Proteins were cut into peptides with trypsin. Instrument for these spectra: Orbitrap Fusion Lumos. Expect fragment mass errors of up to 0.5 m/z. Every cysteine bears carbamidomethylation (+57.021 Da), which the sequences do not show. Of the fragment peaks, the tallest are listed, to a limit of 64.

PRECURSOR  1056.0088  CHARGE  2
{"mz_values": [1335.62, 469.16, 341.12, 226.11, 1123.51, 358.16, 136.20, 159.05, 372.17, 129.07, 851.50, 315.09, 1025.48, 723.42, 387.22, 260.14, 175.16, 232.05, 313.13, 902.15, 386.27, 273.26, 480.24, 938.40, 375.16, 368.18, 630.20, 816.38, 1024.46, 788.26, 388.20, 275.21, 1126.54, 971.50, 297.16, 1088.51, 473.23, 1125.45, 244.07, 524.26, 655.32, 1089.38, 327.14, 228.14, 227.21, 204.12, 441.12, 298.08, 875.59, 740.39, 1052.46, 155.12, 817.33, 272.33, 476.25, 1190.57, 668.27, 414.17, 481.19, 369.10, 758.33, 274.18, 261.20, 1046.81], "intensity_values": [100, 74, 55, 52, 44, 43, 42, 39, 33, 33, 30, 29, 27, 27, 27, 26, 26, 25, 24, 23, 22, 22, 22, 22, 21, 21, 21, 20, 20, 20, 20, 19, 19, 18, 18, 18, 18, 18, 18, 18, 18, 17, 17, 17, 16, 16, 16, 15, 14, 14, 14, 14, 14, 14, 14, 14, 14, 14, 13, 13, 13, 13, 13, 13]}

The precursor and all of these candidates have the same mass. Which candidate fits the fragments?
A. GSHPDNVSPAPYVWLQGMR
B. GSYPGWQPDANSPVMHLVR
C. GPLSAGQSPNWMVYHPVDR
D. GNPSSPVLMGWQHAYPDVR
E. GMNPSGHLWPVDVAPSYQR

B = GSYPGWQPDANSPVMHLVR. b and y ions that find a matching peak: 2 for A, 12 for B, 2 for C, 3 for D and 1 for E.

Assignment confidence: 99%
Annotation:
1335.62 → y12
1123.51 → y10
136.20 → immonium Y
159.05 → immonium W
851.50 → y7
387.22 → y3
175.16 → y1
938.40 → y8
630.20 → b6-18
524.26 → y4
655.32 → y5
1052.46 → y9
668.27 → y12^2
758.33 → b7-18
274.18 → y2
1046.81 → p-18^2